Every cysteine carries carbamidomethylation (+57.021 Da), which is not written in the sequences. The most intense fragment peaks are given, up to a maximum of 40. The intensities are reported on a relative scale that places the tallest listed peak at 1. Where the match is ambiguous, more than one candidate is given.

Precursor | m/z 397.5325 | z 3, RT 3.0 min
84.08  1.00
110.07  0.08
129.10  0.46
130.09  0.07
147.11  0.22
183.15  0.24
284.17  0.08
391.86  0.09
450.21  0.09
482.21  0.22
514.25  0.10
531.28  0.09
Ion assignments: 84.08 immonium K-NH3; 129.10 y1-H2O; 147.11 y1; 482.21 y8^2; 514.25 b5-NH3; 391.86 precursor-NH3^3; 450.21 y8-CH4SO^2; 531.28 b5; 110.07 immonium H; 284.17 y2; 130.09 y1-NH3
Sequence: KVTSDM(+15.99)QTHK (confidence 90%)
Mods: oxidation on M6
Monoisotopic mass: 1189.5761 Da
Cleavages seen: 4 of 9
Observed mass: 1189.576 Da

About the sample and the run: Organism: Nasonia vitripennis. Proteins were cut into peptides with trypsin. The data come from Q Exactive HF.